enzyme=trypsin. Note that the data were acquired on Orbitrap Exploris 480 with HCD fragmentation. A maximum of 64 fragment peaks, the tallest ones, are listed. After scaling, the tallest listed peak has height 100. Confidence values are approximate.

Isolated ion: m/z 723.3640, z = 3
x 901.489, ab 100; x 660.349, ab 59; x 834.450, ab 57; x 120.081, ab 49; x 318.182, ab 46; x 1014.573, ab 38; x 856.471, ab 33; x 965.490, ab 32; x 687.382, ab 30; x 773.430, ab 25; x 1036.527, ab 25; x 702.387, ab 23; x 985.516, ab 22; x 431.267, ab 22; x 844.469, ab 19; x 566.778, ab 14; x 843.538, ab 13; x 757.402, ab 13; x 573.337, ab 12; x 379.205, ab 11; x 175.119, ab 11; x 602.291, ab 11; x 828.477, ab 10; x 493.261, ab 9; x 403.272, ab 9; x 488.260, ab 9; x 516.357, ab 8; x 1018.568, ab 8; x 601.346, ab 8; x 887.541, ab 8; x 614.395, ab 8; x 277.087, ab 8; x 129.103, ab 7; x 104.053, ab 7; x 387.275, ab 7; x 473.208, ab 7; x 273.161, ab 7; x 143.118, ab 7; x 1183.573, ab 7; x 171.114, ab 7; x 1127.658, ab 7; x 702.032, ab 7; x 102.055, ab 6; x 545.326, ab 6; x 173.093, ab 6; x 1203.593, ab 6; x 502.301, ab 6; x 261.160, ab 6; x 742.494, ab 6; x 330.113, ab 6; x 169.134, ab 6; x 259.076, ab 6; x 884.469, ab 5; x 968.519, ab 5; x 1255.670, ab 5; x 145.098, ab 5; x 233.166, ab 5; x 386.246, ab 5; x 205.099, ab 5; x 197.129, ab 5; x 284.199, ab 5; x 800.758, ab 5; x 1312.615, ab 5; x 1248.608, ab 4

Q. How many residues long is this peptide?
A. 18 amino acid residues.

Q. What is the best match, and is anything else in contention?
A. RQFLDPVEM[Oxidation]AMFNADVIR
Match confidence: confident
Other contenders: none close

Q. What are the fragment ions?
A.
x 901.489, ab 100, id ?; x 660.349, ab 59, id b5; x 834.450, ab 57, id y7; x 120.081, ab 49, id imm F; x 318.182, ab 46, id ?; x 1014.573, ab 38, id ?; x 856.471, ab 33, id b7; x 965.490, ab 32, id y8; x 687.382, ab 30, id y6; x 773.430, ab 25, id ?; x 1036.527, ab 25, id y9; x 702.387, ab 23, id ?; x 985.516, ab 22, id b8; x 431.267, ab 22, id ?; x 844.469, ab 19, id ?; x 566.778, ab 14, id b9 2+; x 843.538, ab 13, id ?; x 757.402, ab 13, id b6; x 573.337, ab 12, id y5; x 379.205, ab 11, id b6 2+; x 175.119, ab 11, id y1; x 602.291, ab 11, id ?; x 828.477, ab 10, id a7; x 493.261, ab 9, id b8 2+; x 403.272, ab 9, id ?; x 488.260, ab 9, id ?; x 516.357, ab 8, id ?; x 1018.568, ab 8, id ?; x 601.346, ab 8, id ?; x 887.541, ab 8, id ?; x 614.395, ab 8, id ?; x 277.087, ab 8, id EM[Oxidation] internal; x 129.103, ab 7, id ?; x 104.053, ab 7, id imm M; x 387.275, ab 7, id y3; x 473.208, ab 7, id PVEM[Oxidation] internal; x 273.161, ab 7, id b4 2+; x 143.118, ab 7, id ?; x 1183.573, ab 7, id y10; x 171.114, ab 7, id ?; x 1127.658, ab 7, id ?; x 702.032, ab 7, id precursor-CH4SO 3+; x 102.055, ab 6, id imm E; x 545.326, ab 6, id b4; x 173.093, ab 6, id ?; x 1203.593, ab 6, id b10; x 502.301, ab 6, id y4; x 261.160, ab 6, id FL internal; x 742.494, ab 6, id ?; x 330.113, ab 6, id ?; x 169.134, ab 6, id PV-CO internal; x 259.076, ab 6, id EM[Oxidation]-H2O internal; x 884.469, ab 5, id ?; x 968.519, ab 5, id ?; x 1255.670, ab 5, id ?; x 145.098, ab 5, id ?; x 233.166, ab 5, id FL-CO internal; x 386.246, ab 5, id ?; x 205.099, ab 5, id ?; x 197.129, ab 5, id PV internal; x 284.199, ab 5, id ?; x 800.758, ab 5, id ?; x 1312.615, ab 5, id y11; x 1248.608, ab 4, id y11-CH4SO
Probable co-eluting peptide: GLFLLGAATLNQAR (2+), giving 171.114 [b2], 318.182 [b3], 431.267 [b4], 488.260 [y4], 601.346 [y5], 773.430 [y7], 844.469 [y8], 901.489 [y9], 1014.573 [y10], 1127.658 [y11]